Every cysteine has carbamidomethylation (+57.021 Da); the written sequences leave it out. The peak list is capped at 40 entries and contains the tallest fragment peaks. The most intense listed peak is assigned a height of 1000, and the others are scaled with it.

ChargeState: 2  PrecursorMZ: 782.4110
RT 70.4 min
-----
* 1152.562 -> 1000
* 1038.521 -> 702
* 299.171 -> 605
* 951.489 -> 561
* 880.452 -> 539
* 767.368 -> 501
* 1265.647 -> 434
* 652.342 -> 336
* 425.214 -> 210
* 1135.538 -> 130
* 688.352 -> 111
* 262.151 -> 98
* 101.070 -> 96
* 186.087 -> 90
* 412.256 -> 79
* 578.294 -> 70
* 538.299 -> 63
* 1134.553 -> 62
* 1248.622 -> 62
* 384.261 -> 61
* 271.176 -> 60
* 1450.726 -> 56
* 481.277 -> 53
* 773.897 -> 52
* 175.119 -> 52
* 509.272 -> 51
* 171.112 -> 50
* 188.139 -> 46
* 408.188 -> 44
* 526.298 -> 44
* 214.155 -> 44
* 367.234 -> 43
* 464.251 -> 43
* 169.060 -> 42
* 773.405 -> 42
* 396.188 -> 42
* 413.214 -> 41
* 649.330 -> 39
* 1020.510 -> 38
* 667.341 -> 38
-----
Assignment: IGQLNSAIDNIYSR
Estimated confidence: high
Other contenders: nothing close
PTMs: none; Chemical formula: C67H110N20O23; Calculated mass: 1562.8053 Da; Precursor mass error: +1.4 ppm; Cleavages seen: 13 of 13; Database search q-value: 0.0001; Protein match: Uncharacterized protein (KIW84_024496, A0A9D5B7S8); Order taken from the database: none
Explained peaks: {"y10+": 1152.562, "y9+": 1038.521, "b3+": 299.171, "y8+": 951.489, "y7+": 880.452, "y6+": 767.368, "y11+": 1265.647, "y5+": 652.342, "y3+": 425.214, "y10-NH3+": 1135.538, "y12-H2O++": 688.352, "y2+": 262.151, "immonium Q": 101.070, "GQ internal": 186.087, "b4+": 412.256, "y4+": 538.299, "y10-H2O+": 1134.553, "y11-NH3+": 1248.622, "a4+": 384.261, "a3+": 271.176, "y13+": 1450.726, "precursor-NH3++": 773.897, "y1+": 175.119, "b5-NH3+": 509.272, "b2+": 171.112, "y3-NH3+": 408.188, "b5+": 526.298, "precursor-H2O++": 773.405, "GQLN internal": 413.214, "y9-H2O+": 1020.510, "b7-NH3+": 667.341}

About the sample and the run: The material is from Lathyrus oleraceus. The sample: material: chloroplast membrane fraction; extract: sucrose gradient membrane fraction, in-gel tryptic digest. Digested with trypsin. Spectra from Orbitrap Eclipse.